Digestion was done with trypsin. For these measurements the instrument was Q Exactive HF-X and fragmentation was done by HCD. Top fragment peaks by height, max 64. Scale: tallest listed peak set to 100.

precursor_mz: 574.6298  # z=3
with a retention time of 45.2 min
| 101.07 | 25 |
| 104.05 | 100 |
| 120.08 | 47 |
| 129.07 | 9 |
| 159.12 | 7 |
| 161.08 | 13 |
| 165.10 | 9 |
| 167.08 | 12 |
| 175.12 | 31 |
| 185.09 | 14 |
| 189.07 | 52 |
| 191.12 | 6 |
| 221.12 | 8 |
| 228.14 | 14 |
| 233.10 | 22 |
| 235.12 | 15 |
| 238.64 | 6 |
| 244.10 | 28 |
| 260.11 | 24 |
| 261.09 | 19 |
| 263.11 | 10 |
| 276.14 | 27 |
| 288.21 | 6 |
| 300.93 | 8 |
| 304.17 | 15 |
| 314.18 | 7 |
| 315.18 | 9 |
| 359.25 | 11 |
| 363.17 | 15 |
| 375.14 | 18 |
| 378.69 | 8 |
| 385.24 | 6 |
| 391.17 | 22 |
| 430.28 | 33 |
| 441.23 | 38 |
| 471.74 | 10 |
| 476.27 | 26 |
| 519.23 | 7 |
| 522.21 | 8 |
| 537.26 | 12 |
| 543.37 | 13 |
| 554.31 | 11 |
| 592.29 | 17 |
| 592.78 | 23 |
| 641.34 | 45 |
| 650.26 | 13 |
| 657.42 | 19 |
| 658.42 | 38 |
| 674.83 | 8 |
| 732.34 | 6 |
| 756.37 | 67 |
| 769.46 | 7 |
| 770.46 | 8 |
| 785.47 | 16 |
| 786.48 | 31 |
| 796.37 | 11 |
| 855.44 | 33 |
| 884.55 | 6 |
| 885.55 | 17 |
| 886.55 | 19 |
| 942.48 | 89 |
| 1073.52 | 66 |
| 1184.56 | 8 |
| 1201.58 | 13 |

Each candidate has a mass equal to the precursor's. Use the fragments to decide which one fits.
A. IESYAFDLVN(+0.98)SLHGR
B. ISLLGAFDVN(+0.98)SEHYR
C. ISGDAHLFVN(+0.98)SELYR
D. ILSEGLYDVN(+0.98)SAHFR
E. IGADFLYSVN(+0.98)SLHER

Choose E, IGADFLYSVN(+0.98)SLHER. Matched ions (b and y): 1 for A, 1 for B, 2 for C, 2 for D and 11 for E.

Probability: 99%
Peaks accounted for: 120.08 F immonium, 175.12 y1+, 221.12 y3++, 244.10 int(GAD), 304.17 y2+, 378.69 y6++, 391.17 int(GADF), 441.23 y3+, 471.74 y8++, 554.31 y4+, 641.34 y5+, 756.37 y6+, 855.44 y7+, 942.48 y8+